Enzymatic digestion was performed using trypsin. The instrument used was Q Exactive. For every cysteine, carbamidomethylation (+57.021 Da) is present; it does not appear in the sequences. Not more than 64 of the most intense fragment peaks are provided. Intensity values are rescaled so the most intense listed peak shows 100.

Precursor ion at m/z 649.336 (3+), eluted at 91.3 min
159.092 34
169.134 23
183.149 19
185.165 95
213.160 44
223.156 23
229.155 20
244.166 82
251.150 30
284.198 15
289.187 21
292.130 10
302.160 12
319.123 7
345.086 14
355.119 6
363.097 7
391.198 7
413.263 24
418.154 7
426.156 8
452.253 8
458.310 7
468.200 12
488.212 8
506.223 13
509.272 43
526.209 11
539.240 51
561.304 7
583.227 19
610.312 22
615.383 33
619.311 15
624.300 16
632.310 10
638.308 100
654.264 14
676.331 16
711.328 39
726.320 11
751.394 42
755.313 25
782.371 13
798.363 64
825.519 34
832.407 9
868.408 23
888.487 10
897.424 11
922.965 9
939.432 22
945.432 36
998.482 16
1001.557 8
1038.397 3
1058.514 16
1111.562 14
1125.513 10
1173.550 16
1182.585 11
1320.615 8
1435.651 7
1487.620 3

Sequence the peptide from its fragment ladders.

Precursor m/z = 649.336, charge = 3+, neutral mass = 1944.986 Da.

The y-ion series, read from the C-terminus, with a start of 19.018 (water plus a proton):
y ion 289.187: +270.169 = an unread stretch
y ion 452.253: +163.066 = Y
y ion 509.272: +57.019 = G
y ion 624.300: +115.028 = D
y ion 711.328: +87.028 = S
y ion 798.363: +87.035 = S
y ion 945.432: +147.069 = F
y ion 1058.514: +113.082 = L/I
y ion 1173.550: +115.036 = possibly D
y ion 1320.615: +147.065 = F
y ion 1435.651: +115.036 = D
Whole peptide (MH+) minus the last y ion: 510.34 = an unread stretch

b series read N-terminus first; origin at a proton (1.007):
b2 213.160: +212.153 = possibly L/I + V (order not shown)
b3 284.198: +71.038 = A
b ion 888.487: +604.289 = an unread stretch
b ion 1001.557: +113.070 = L/I

Across the two ladders, b 284.198 to the complement of y 1435.651: 227.15 = possibly A + R, or K + V (order not shown)

Sequence with mass gaps: (212.153 Da)A(227.15 Da)DF(115.036 Da)LFSSDGY(270.169 Da). Read L as L or I.

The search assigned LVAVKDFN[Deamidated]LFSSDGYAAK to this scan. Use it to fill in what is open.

212.153: LV, 212.152 by calculation
227.15: VK, 227.163 by calculation
115.036: N[Deamidated], 115.027 by calculation
270.169: AAK, 270.169 by calculation
The peptide's calculated mass is 1944.983 Da.

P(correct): 98%
Peak identities:
y3: 289.19
y4: 452.25
y5: 509.27
y6: 624.30
y7: 711.33
y8: 798.36
y9: 945.43
y10: 1058.51
y11: 1173.55
y12: 1320.62
y13: 1435.65
y14^2+: 782.37
b2: 213.16
b3: 284.20
b8: 888.49
b9: 1001.56
a2: 185.17
int(GYA): 292.13
int(KDF): 391.20
int(KDFN[Deamidated]): 506.22